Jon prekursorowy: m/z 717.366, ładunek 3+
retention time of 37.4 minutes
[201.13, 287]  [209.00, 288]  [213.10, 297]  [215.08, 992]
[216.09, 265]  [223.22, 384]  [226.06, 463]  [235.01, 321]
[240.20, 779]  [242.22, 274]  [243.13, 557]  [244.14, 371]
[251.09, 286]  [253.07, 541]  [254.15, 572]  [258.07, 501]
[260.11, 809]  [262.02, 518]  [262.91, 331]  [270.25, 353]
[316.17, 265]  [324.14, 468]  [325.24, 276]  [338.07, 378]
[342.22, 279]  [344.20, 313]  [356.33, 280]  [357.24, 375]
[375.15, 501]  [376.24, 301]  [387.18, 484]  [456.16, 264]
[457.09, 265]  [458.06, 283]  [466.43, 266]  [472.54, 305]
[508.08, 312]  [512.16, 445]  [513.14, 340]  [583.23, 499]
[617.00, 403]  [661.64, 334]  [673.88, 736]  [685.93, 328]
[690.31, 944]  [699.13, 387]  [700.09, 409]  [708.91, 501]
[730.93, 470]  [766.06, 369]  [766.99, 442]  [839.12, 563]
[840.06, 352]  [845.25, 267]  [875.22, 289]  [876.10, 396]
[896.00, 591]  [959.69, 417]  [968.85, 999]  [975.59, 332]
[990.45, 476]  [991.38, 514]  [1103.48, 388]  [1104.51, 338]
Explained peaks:
260.11,y2
375.15,y3
512.16,y4
583.23,y5
875.22,y7
990.45,y8
1103.48,y9
968.85,y16^2
215.08,b2
344.20,b3
316.17,a3
1104.51,y9 13C
Top hit: TIEQFSVNKLDYEAHDIK
Match probability: 99%
PTMs: none | Molecular formula: C96H148N24O32 | Theoretical neutral mass: 2149.0691 Da | Explained intensity: 23% | Bonds covered: 9 of 17 | Source protein: Putative ribosomal RNA large subunit methyltransferase YwbD (ywbD, P39587) | Order taken from the database: T1-I2, Q4-K9, Y12-E13, I17-K18

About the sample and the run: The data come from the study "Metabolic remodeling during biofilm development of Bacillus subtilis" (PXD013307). Biological source: Bacillus subtilis subsp. subtilis NCIB 3610 = ATCC 6051 = DSM 10. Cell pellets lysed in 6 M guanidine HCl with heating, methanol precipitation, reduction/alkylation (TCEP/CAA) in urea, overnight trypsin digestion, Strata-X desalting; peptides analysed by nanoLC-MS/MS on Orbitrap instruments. The sample: strain: NCIB 3610; material: pellicle biofilm cells; time: 28 h. The proteins had been digested by trypsin. These are HCD spectra. Fragments were measured at unit resolution, so match them within 0.5 m/z.